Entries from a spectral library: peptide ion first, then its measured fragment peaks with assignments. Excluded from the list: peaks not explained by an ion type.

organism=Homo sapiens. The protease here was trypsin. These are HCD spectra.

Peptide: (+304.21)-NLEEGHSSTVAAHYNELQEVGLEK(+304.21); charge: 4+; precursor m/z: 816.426
110.071: 97% = imm H
305.215: 36% = whole tag
451.321: 100% = y1+
492.758: 16% = b6++
536.272: 20% = b7++
580.363: 37% = y2+
621.307: 20% = b9-H2O++
681.993: 31% = b16+++
682.328: 58% = b16+++ M+1
693.450: 17% = y3+
715.365: 18% = b11++
715.867: 25% = b11++ M+1
750.469: 66% = y4+
750.884: 29% = b12++
790.427: 17% = b4+
847.447: 34% = b5+
1022.488: 16% = b16++
Match confidence: 0.99

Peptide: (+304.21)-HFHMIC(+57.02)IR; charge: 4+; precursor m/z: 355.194
110.071: 100% = imm H
120.081: 14% = imm F
158.092: 6% = y1-NH3+
175.119: 25% = y1+
221.640: 3% = b1++
246.127: 18% = IC(+57.02)-CO internal
257.139: 10% = FH-CO internal
271.176: 5% = y2-NH3+
274.121: 5% = IC(+57.02) internal
285.134: 5% = FH internal
288.203: 12% = y2+
305.215: 10% = whole tag
363.705: 25% = b3++
414.280: 6% = a1+
429.225: 3% = b4++
431.207: 7% = y3-NH3+
442.274: 27% = b1+
448.233: 37% = y3+
561.314: 9% = y4+
561.353: 5% = a2+
589.342: 42% = b2+
692.356: 8% = y5+
Match confidence: 0.99

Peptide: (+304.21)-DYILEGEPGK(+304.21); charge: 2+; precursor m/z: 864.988
305.216: 9% = whole tag
420.243: 38% = b1+
451.321: 13% = y1+
508.343: 5% = y2+
555.311: 9% = a2+
583.306: 39% = b2+
605.395: 100% = y3+
668.396: 14% = a3+
696.390: 44% = b3+
716.426: 4% = y4-H2O+
734.437: 5% = y4+
781.479: 3% = a4+
791.459: 24% = y5+
809.474: 25% = b4+
902.490: 5% = y6-H2O+
910.523: 3% = a5+
920.502: 13% = y6+
938.516: 24% = b5+
995.537: 14% = b6+
1033.586: 14% = y7+
1096.585: 9% = a7+
1124.580: 36% = b7+
1146.667: 3% = y8+
1309.730: 4% = y9+
Match confidence: 0.99

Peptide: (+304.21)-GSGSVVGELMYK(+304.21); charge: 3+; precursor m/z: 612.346
136.076: 41% = imm Y
157.097: 18% = VG internal
187.071: 26% = GE internal
286.139: 14% = VGE internal
305.215: 23% = whole tag
451.321: 91% = y1+
575.310: 22% = b4-H2O+
593.321: 49% = b4+
614.383: 68% = y2+
664.394: 13% = a5+
674.379: 13% = b5-H2O+
692.390: 100% = b5+
745.423: 26% = y3+
791.458: 29% = b6+
848.480: 22% = b7+
977.522: 32% = b8+
978.526: 37% = b8+ M+1
Match confidence: 0.99

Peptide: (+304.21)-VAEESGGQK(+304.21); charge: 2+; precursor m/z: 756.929
305.216: 53% = whole tag
376.289: 51% = a1+
404.284: 100% = b1+
451.322: 54% = y1+
475.321: 43% = b2+
576.369: 14% = a3+
579.380: 17% = y2+
604.364: 60% = b3+
636.402: 29% = y3+
693.423: 49% = y4+
705.411: 12% = a4+
733.406: 55% = b4+
747.928: 12% = prec-H2O++
780.453: 60% = y5+
820.442: 27% = b5+
877.457: 15% = b6+
909.495: 36% = y6+
934.480: 18% = b7+
1034.541: 11% = a8+
1038.541: 32% = y7+
1062.544: 28% = b8+
1109.575: 79% = y8+
Match confidence: 0.99